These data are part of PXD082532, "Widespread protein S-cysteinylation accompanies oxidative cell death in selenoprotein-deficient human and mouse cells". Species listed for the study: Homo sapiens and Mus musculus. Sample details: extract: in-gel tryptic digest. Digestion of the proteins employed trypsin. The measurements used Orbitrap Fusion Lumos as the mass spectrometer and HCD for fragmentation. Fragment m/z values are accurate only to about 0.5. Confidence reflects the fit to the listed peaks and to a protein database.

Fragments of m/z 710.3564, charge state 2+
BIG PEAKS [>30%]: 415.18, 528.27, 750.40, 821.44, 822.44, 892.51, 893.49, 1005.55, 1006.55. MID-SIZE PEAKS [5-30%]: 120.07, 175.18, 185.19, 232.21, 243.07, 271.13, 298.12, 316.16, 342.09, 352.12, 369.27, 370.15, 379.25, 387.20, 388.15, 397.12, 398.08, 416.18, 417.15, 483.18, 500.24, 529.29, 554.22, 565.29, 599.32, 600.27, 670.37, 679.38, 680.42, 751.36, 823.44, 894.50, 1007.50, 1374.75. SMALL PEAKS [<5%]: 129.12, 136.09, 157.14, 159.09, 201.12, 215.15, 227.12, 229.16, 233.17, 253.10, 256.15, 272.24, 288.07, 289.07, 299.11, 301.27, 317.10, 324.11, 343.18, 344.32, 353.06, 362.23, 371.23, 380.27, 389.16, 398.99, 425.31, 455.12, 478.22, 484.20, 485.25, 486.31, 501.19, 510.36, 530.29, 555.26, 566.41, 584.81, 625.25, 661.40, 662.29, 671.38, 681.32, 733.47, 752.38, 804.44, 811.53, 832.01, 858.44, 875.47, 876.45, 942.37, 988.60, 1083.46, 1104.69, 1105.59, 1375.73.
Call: C(+125.05)SVLAAANSVFGR, 99%
Formula: C61H98N18O19S | Calculated monoisotopic mass: 1418.6976 Da | Intensity explained: 77% | Cleavages seen: 11 of 12 | Order not shown by the fragments: C1-S2
Peak identities:
m/z 175.18: y1
m/z 232.21: y2
m/z 379.25: y3
m/z 478.22: y4
m/z 565.29: y5
m/z 679.38: y6
m/z 750.40: y7
m/z 821.44: y8
m/z 892.51: y9
m/z 1005.55: y10
m/z 1104.69: y11
m/z 316.16: b2
m/z 415.18: b3
m/z 528.27: b4
m/z 599.32: b5
m/z 670.37: b6
m/z 942.37: b9
m/z 157.14: y1-18
m/z 215.15: y2-17
m/z 362.23: y3-17
m/z 661.40: y6-18
m/z 733.47: y7-17
m/z 804.44: y8-17
m/z 875.47: y9-17
m/z 988.60: y10-17
m/z 298.12: b2-18
m/z 397.12: b3-18
m/z 510.36: b4-18
m/z 201.12: a1
m/z 288.07: a2
m/z 387.20: a3
m/z 500.24: a4
m/z 120.07: immonium F
m/z 380.27: y3+i
m/z 398.08: b3-18+i
m/z 416.18: b3+i
m/z 529.29: b4+i
m/z 566.41: y5+i
m/z 600.27: b5+i
m/z 671.38: b6+i
m/z 680.42: y6+i
m/z 751.36: y7+i
m/z 822.44: y8+i
m/z 876.45: y9-17+i
m/z 893.49: y9+i
m/z 1006.55: y10+i
m/z 1105.59: y11+i